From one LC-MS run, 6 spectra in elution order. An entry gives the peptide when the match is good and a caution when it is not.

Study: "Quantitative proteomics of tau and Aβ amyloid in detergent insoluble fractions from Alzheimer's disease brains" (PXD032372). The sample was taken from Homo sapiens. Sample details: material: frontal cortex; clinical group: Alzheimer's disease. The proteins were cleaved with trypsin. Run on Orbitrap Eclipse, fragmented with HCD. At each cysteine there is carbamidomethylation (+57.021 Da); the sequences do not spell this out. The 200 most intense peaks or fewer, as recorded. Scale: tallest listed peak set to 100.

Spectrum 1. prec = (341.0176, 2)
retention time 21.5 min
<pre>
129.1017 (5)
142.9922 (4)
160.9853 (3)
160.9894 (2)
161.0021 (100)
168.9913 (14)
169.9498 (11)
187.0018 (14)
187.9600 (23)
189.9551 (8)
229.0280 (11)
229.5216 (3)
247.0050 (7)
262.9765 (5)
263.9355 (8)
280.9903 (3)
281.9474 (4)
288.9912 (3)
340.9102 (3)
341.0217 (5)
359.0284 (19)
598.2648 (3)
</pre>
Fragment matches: nothing assigned
Potential peptides: none found

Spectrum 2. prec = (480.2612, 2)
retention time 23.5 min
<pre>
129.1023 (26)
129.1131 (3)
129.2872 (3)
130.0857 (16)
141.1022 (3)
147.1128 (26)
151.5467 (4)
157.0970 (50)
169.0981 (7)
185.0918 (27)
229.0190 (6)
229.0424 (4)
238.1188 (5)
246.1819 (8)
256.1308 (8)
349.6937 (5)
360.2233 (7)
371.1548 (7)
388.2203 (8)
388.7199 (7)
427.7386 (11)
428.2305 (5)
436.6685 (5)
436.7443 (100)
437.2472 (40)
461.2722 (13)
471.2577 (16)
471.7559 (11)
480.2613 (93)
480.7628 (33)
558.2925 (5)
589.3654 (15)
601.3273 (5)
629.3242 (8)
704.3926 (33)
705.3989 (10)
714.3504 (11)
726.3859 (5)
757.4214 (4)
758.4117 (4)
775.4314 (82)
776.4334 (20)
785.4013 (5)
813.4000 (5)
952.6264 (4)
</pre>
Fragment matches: nothing assigned
Potential peptides: unassigned

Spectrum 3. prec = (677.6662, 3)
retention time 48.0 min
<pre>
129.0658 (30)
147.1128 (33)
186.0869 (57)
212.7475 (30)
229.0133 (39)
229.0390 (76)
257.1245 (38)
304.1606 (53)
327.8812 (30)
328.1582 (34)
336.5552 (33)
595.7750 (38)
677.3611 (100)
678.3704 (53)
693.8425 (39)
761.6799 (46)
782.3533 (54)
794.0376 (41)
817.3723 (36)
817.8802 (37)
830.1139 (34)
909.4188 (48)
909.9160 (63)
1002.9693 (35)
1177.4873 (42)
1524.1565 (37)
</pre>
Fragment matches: nothing assigned
Potential peptides: no confident match

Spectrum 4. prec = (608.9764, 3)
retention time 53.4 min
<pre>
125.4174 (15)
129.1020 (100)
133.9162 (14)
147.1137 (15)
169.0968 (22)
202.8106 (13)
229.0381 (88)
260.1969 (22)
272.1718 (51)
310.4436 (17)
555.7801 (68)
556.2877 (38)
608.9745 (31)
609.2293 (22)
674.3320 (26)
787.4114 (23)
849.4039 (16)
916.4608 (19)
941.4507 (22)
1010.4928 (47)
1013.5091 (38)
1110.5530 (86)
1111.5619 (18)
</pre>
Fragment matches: 272.1718: y2 | 674.3320: y5 | 787.4114: y6 | 916.4608: y7 | 1013.5091: y8 | 1110.5530: y9 | 555.7801: y9^2 | 608.9745: precursor^3 | 1111.5619: y9 isotope
Potential peptides:
#1 KLDDDKPPEICLEPR, probable, 90%
Monoisotopic mass: 1823.9087 Da
Order not fixed by the main ion series: K1-K6, C11-E13, P14-R15

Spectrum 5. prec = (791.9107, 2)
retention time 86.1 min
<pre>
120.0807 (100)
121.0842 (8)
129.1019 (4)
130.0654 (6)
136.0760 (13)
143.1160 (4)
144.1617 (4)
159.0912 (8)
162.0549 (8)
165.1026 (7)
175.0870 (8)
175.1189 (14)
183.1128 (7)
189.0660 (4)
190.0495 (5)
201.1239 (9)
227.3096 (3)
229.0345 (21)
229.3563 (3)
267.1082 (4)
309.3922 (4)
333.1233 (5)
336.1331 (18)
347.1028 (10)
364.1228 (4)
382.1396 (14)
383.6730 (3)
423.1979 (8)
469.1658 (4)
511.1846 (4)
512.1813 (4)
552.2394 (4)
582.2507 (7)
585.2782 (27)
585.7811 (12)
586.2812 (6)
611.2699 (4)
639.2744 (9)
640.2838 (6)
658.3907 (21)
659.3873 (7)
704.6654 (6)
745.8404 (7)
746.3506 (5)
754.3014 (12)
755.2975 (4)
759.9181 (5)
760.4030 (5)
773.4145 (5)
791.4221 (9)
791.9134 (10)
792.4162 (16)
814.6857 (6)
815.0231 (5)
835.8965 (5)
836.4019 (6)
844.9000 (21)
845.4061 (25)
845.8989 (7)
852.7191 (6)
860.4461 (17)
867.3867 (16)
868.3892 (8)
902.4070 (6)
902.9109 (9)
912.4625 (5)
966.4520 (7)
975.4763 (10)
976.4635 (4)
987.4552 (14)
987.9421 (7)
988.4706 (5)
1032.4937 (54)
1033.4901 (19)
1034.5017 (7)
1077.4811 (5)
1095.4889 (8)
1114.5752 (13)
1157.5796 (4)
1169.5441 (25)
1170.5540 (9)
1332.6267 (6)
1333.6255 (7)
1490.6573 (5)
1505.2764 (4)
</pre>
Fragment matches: nothing assigned
Potential peptides: no confident match

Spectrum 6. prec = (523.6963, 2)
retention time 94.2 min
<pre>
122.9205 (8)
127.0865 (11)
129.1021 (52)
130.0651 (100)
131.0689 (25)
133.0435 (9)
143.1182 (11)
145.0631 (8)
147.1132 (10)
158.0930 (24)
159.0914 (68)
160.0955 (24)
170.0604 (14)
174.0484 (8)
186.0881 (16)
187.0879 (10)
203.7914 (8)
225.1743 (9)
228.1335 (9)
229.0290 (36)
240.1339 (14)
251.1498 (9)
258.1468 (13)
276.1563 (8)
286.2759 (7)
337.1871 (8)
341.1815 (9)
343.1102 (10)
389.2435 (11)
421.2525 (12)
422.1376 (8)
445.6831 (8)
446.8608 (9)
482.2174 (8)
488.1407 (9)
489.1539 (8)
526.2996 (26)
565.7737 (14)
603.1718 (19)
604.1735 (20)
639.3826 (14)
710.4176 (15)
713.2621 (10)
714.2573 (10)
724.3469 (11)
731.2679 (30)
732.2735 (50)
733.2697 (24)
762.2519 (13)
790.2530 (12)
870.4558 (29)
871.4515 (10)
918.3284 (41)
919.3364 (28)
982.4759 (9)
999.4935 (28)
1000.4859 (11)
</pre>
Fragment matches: nothing assigned
Potential peptides: no confident match